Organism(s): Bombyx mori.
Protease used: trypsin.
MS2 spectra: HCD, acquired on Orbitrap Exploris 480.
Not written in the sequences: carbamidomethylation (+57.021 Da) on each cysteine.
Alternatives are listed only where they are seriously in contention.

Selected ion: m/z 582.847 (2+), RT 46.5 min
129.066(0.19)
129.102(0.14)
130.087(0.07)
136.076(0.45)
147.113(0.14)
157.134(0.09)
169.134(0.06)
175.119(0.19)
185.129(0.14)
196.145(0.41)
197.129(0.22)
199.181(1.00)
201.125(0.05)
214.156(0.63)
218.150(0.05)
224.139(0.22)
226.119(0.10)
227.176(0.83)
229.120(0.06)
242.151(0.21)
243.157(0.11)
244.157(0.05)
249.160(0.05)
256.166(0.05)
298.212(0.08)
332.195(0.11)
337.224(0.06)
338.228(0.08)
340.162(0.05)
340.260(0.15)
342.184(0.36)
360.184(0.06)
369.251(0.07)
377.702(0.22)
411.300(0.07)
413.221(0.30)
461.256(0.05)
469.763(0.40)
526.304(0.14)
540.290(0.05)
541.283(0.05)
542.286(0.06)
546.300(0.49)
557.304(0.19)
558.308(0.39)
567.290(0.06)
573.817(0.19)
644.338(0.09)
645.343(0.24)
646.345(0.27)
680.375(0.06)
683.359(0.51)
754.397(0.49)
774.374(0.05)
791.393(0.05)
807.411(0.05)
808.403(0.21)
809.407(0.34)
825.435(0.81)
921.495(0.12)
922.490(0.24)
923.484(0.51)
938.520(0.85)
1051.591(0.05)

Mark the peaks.
157.13 internal IA-CO | 175.12 y1 | 185.13 internal IA | 199.18 a2 | 201.13 internal SL | 227.18 b2 | 256.17 internal IAA | 298.21 internal IIA | 340.26 b3 | 342.18 y6^2+ | 369.25 internal IIAA | 377.70 y7^2+ | 411.30 b4 | 413.22 y8^2+ | 469.76 y9^2+ | 526.30 y10^2+ | 546.30 y5 | 683.36 y6 | 754.40 y7 | 808.40 y8-NH3 | 825.44 y8 | 921.50 y9-NH3 | 938.52 y9

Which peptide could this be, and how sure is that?
IIIAAHGNSLR, 0.99

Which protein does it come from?
Phosphoglycerate mutase (PGLYM, Q3S2I9), residues 183 to 193.

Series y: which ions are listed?
y1, y5, y6, y7, y8, y9 and y10.